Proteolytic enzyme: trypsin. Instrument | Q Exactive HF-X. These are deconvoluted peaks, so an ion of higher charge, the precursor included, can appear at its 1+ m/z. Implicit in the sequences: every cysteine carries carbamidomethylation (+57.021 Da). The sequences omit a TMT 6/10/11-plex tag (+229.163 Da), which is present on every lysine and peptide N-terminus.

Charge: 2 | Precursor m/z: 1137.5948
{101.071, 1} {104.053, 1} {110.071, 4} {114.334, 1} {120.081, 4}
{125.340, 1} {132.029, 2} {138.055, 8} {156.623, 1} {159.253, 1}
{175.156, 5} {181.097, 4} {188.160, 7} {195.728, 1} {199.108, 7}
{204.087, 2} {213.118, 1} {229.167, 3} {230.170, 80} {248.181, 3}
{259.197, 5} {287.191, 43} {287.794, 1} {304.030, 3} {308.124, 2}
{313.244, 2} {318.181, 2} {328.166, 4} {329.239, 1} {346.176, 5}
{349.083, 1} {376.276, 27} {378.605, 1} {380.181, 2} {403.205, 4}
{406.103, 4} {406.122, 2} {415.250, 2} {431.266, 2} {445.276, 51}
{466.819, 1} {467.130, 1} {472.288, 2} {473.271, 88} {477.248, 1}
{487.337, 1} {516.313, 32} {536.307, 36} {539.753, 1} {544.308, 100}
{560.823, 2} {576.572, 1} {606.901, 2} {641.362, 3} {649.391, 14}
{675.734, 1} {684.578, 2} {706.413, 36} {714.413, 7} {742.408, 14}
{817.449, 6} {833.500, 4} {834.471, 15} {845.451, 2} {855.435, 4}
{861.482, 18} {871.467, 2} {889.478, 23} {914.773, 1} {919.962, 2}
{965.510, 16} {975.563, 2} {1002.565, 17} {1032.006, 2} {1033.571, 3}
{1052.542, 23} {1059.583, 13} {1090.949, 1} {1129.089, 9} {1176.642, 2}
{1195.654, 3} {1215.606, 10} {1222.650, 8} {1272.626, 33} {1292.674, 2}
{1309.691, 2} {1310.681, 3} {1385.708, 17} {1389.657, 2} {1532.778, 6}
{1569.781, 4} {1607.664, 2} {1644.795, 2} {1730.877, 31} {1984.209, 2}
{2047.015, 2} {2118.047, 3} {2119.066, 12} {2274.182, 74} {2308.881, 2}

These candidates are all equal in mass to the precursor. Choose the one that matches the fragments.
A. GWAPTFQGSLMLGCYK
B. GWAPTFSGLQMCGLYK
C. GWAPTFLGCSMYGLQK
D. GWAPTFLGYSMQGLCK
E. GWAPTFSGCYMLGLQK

D. Series b and y, matched ions: 10 for A, 10 for B, 14 for C, 21 for D and 10 for E.

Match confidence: confident
Assigned peaks:
544.308  b3
473.271  b2
230.170  tag ion
2274.182  precursor
445.276  a2
287.191  b1
706.413  y4
536.307  y2
1272.626  y9
516.313  a3
1730.877  y13
376.276  y1
1052.542  y7
889.478  b6
861.482  a6
1002.565  b7
1385.708  y10
965.510  y6
834.471  y5
742.408  b5
649.391  y3
1059.583  b8
1215.606  y8
1129.089  precursor-NH3++
1222.650  b9
714.413  a5
199.108  int PT
1532.778  y11
817.449  y5-NH3
259.197  a1
346.176  int PTF
120.081  Imm-F
328.166  int PTF-H2O
181.097  int PT-H2O
641.362  b4
318.181  int FLG
871.467  b6-H2O
308.124  int GYS
101.071  Imm-Q
104.053  Imm-M